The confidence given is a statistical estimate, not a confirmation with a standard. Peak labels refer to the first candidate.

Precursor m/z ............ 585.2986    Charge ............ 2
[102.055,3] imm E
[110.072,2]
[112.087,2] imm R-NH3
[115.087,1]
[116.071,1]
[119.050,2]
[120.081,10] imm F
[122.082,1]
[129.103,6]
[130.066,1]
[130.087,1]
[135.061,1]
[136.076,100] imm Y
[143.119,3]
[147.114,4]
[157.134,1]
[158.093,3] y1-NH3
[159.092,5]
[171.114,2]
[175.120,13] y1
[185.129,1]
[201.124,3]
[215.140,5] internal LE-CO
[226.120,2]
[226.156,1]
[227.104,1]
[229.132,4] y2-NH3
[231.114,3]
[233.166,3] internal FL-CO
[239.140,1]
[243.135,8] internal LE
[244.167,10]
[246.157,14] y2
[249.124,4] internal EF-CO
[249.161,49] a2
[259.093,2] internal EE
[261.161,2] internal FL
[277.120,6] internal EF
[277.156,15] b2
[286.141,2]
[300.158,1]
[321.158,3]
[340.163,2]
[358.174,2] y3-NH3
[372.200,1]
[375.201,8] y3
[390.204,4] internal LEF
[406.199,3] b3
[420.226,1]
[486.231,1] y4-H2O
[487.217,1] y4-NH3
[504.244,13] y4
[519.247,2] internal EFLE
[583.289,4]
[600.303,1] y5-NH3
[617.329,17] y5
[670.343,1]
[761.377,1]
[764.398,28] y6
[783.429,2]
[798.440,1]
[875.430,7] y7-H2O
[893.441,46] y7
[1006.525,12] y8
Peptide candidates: {"YLEFLEEAR": 0.99}
Elemental formula: C54H80N12O17; Theoretical neutral mass: 1168.5764 Da; Error: +5.3 ppm; Explained intensity: 84%; Backbone bonds with an ion: 8 of 8; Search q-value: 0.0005; Stretches of unproven order: none

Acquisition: Recorded for this sample: organism: human gut metagenome; material: feces; clinical group: healthy. The digestion used trypsin. Data were collected with HCD fragmentation on orbitrap.